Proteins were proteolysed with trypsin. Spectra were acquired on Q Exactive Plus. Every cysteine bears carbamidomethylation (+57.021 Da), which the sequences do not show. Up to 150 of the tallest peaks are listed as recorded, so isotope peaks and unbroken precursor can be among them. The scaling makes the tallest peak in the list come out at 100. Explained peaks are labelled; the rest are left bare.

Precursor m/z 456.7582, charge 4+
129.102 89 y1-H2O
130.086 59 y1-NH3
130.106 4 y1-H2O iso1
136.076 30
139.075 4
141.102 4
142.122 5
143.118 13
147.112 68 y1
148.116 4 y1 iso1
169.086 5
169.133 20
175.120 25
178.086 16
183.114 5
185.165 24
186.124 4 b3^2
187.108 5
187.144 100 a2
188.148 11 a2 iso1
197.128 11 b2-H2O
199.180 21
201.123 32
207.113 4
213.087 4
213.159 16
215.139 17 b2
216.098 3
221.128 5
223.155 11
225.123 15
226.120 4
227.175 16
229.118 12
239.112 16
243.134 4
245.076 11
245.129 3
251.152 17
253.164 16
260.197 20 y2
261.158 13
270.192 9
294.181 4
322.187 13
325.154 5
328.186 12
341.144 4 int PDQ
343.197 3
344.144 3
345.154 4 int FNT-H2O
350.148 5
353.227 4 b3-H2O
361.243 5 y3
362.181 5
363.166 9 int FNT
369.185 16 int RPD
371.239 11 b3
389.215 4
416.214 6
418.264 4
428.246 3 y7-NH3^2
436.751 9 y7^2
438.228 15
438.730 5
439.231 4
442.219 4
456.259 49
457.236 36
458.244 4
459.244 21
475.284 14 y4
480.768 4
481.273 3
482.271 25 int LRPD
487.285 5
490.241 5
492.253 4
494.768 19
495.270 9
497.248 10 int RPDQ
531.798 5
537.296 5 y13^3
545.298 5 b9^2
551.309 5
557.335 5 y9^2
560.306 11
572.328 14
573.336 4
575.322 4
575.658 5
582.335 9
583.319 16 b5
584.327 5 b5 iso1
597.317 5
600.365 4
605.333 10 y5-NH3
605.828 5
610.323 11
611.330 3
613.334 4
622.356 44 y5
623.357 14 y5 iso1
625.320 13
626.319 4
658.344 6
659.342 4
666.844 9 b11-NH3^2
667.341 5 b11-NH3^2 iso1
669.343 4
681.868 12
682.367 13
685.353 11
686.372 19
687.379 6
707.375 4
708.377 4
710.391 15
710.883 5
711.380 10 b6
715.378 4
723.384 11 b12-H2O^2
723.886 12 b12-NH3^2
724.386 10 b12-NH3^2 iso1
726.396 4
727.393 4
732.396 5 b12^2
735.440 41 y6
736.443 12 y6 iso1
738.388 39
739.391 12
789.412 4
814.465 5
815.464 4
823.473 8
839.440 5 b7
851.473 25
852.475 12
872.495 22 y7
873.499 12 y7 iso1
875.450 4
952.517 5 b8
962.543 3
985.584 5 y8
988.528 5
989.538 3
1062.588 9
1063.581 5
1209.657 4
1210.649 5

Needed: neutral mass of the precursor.
1823.004 Da, i.e. (m/z − 1.00728) × 4.

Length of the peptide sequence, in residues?
15 residues long.

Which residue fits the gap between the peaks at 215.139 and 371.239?
A residue mass of 156.101, that of arginine (R), matches the observed gap of 156.100.

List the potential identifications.
TLRPDQQLHIFNTLK
Match confidence: 99%

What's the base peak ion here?
m/z 187.144 is due to a2, that is, the first 2 residues (TL), charge 1+, minus CO.

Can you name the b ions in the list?
b2, b3, b5, b6, b7, b8, b9 and b12.

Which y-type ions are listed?
y1, y2, y3, y4, y5, y6, y7, y8, y9 and y13.

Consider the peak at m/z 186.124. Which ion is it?
The peak at m/z 186.124 comes from b3^2, that is, the first 3 residues (TLR), charge 2+.